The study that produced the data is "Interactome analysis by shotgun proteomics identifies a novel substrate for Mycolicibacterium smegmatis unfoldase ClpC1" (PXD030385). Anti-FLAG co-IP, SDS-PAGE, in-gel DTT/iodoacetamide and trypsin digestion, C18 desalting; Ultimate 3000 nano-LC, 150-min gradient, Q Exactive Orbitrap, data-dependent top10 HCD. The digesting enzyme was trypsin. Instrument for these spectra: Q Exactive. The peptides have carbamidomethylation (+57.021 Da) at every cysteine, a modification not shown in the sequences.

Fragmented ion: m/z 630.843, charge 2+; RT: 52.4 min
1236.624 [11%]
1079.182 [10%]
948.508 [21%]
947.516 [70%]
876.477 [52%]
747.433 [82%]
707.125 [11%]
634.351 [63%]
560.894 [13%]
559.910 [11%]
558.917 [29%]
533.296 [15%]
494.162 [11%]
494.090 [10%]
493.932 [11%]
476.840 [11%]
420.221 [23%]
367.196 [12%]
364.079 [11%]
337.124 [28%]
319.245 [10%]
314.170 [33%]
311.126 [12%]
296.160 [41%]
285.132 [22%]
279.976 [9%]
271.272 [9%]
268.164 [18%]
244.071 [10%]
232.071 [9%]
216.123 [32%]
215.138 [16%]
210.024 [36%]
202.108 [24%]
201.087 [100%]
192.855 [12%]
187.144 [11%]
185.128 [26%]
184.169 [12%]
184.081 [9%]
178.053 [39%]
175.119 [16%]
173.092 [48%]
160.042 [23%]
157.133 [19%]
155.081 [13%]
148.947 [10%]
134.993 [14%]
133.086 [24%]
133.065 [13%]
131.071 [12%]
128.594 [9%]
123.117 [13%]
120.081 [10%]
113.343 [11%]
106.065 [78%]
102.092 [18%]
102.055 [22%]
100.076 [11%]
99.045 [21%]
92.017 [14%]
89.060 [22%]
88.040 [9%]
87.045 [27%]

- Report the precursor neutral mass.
  Multiplying (m/z − 1.00728) by 2 gives a neutral mass of 1259.671 Da.

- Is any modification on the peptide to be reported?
  Negative.

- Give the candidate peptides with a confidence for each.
  EALAELTITGSR, probability 99%

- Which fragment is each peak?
  201.087 = b(2) | 747.433 = y(7) | 947.516 = y(9) | 634.351 = y(6) | 876.477 = y(8) | 173.092 = a(2) | 296.160 = b(3)-18 | 314.170 = b(3) | 420.221 = y(4) | 102.055 = a(1) | 175.119 = y(1) | 367.196 = b(4)-18

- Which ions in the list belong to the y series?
  y1, y4, y6, y7, y8 and y9.

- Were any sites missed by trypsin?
  None.

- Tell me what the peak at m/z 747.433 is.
  m/z 747.433, ion y(7), the last 7 residues (LTITGSR), charge 1+.